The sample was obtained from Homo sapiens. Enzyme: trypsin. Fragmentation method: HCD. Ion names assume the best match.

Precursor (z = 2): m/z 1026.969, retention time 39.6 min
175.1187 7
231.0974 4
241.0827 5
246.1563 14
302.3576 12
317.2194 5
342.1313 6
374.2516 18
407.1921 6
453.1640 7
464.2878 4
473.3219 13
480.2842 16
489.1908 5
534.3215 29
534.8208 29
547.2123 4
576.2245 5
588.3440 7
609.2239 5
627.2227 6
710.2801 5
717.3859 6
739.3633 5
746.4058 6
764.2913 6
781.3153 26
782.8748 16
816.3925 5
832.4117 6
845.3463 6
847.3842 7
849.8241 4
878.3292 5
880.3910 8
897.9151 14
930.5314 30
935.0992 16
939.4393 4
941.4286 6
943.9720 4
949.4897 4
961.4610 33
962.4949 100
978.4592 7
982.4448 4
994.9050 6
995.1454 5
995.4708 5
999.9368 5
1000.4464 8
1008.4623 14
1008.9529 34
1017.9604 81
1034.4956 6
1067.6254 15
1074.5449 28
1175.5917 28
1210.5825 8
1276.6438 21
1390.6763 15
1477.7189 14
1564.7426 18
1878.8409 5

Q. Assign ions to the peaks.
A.
1017.96 precursor-H2O²⁺
961.46 y8
1074.54 y9
1175.59 y10
1276.64 y11
374.25 y3
1564.74 y14
782.87 y14²⁺
1390.68 y12
897.92 y16²⁺
246.16 y2
1477.72 y13
473.32 y4
175.12 y1
847.38 y15²⁺
588.34 y5
941.43 y17²⁺
717.39 y6
342.13 b3-H2O
832.41 y7
241.08 b2-H2O
489.19 b4
878.33 b8
576.22 b5
739.36 y13²⁺
1878.84 b17
231.10 a2

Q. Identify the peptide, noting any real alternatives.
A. (ac)-ESTESSNTTIEDEDVKAR (0.90)

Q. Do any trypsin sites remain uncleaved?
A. Yes; the enzyme missed 1, after K16.

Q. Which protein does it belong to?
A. Calcium/calmodulin-dependent protein kinase type II subunit delta (CAMK2D, Q13557), residues 329 to 346.